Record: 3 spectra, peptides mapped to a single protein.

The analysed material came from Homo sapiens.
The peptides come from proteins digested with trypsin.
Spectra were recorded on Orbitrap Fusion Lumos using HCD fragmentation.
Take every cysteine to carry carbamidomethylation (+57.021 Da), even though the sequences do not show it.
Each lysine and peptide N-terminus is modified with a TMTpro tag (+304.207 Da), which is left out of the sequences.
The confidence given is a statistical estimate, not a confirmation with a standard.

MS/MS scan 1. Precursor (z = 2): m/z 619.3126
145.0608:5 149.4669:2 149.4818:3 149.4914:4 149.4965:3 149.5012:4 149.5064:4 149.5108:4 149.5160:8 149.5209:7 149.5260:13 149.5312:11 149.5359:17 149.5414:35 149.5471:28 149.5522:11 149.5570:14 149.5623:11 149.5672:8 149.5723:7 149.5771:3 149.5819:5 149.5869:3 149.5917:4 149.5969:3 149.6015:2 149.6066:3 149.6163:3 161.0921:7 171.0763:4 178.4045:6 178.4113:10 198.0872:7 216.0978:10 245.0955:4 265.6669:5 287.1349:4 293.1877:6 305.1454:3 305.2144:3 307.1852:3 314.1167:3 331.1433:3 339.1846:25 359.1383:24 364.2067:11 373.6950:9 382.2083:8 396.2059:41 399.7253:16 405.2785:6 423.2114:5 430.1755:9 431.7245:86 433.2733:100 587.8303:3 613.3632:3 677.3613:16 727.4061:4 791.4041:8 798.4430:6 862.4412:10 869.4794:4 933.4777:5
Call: QPM(+15.99)NAASGAA (prob. 0.99)
What each peak is: 161.0921 is y2, 198.0872 is int(ASG-H2O), 216.0978 is int(ASG), 287.1349 is y4-H2O, 305.1454 is y4, 305.2144 is cleaved tag, 359.1383 is int(PM(+15.99)N), 405.2785 is a1, 430.1755 is int(PM(+15.99)NA), 433.2733 is b1, 613.3632 is b3-CH4SO, 677.3613 is b3, 727.4061 is b4-CH4SO, 791.4041 is b4, 798.4430 is b5-CH4SO, 862.4412 is b5, 869.4794 is b6-CH4SO, 933.4777 is b6

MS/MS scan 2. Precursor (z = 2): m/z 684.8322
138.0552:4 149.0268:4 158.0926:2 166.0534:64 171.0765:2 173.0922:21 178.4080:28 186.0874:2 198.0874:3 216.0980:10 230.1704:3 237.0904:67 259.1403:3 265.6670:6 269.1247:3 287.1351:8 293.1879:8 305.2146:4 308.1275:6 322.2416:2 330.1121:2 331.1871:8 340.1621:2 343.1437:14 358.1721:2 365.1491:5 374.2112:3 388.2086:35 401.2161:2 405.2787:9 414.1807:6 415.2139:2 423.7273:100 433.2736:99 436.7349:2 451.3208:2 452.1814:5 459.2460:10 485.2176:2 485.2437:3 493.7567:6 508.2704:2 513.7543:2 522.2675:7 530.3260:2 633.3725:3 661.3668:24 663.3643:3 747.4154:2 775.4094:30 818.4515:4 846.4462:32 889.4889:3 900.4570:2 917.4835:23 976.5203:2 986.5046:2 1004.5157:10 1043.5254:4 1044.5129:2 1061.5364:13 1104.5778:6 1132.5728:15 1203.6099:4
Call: QPMNAASGAAM(+15.99) (prob. 0.99)
What each peak is: 158.0926 is int(NA-CO), 166.0534 is y1, 173.0922 is y2-CH4SO, 186.0874 is int(NA), 198.0874 is int(ASG-H2O), 216.0980 is int(ASG), 237.0904 is y2, 287.1351 is int(AASG), 305.2146 is cleaved tag, 308.1275 is y3, 343.1437 is int(PMN), 365.1491 is y4, 405.2787 is a1, 414.1807 is int(PMNA), 433.2736 is b1, 452.1814 is y5, 485.2176 is int(PMNAA), 530.3260 is b2, 633.3725 is a3, 661.3668 is b3, 747.4154 is a4, 775.4094 is b4, 818.4515 is a5, 846.4462 is b5, 889.4889 is a6, 900.4570 is b6-NH3, 917.4835 is b6, 976.5203 is a7, 986.5046 is b7-H2O, 1004.5157 is b7, 1043.5254 is b8-H2O, 1044.5129 is b8-NH3, 1061.5364 is b8, 1104.5778 is a9, 1132.5728 is b9, 1203.6099 is b10

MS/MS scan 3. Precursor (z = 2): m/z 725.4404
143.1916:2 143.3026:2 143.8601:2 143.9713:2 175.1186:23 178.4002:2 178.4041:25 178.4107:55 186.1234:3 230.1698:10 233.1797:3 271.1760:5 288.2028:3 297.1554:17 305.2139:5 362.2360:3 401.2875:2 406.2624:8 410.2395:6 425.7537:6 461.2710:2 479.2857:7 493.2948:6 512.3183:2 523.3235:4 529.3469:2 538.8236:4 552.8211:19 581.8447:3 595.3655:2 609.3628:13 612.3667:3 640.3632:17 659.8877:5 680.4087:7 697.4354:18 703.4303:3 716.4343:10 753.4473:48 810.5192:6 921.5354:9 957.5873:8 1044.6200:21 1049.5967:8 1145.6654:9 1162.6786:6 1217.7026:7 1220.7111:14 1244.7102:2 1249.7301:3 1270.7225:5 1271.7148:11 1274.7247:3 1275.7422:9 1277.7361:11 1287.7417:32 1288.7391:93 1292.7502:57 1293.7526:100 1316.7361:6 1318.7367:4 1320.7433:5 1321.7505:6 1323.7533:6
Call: TSFLPAQLLR (prob. 0.99)
What each peak is: 175.1186 is y1, 271.1760 is y2-NH3, 288.2028 is y2, 297.1554 is int(PAQ), 305.2139 is cleaved tag, 401.2875 is y3, 406.2624 is b1, 410.2395 is int(LPAQ), 493.2948 is b2, 512.3183 is y4-NH3, 523.3235 is int(PAQLL), 529.3469 is y4, 612.3667 is a3, 640.3632 is b3, 680.4087 is y6-NH3, 697.4354 is y6, 716.4343 is p-H2O^2+, 753.4473 is b4, 810.5192 is y7, 921.5354 is b6, 957.5873 is y8, 1044.6200 is y9, 1049.5967 is b7, 1162.6786 is b8

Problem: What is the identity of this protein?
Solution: Amino acid transporter heavy chain SLC3A2 (SLC3A2, P08195).

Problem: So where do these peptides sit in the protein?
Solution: QPMNAASGAA (123-132), QPMNAASGAAM (123-133), TSFLPAQLLR (442-451).

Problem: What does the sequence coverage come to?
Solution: 3% (21 of 630 residues).